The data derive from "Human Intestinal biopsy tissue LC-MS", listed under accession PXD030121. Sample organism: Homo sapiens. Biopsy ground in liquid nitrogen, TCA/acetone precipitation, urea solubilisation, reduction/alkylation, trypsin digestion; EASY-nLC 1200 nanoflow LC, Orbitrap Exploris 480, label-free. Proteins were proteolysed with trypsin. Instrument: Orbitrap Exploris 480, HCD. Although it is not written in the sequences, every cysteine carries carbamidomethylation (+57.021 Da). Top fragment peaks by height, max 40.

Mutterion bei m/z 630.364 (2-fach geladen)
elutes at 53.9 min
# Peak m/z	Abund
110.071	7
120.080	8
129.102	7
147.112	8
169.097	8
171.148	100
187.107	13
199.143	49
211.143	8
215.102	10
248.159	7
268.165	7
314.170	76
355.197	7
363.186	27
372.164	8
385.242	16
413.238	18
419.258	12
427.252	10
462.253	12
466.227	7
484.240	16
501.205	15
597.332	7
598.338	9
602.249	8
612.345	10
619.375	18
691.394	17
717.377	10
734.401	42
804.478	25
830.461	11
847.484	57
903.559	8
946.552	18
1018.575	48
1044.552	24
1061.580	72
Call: VVDVLDSIK(+43.01)TK - very likely, 90%
Mods: carbamylation on K9
Theoretical neutral mass: 1258.7133 Da
Explained intensity: 69%
Bonds covered: 8 of 10
Organism: Homo sapiens
Stretches of unproven order: S7-I8
Marked peaks: y(1) = 147.112 | y(2) = 248.159 | y(3) = 419.258 | y(5) = 619.375 | y(6) = 734.401 | y(7) = 847.484 | y(8) = 946.552 | y(9) = 1061.580 | b(2) = 199.143 | b(3) = 314.170 | b(4) = 413.238 | y(1)-H2O = 129.102 | y(6)-NH3 = 717.377 | y(7)-NH3 = 830.461 | y(9)-NH3 = 1044.552 | a(2) = 171.148 | a(4) = 385.242 | int(VD-CO) = 187.107 | int(VD) = 215.102 | int(VDVL) = 427.252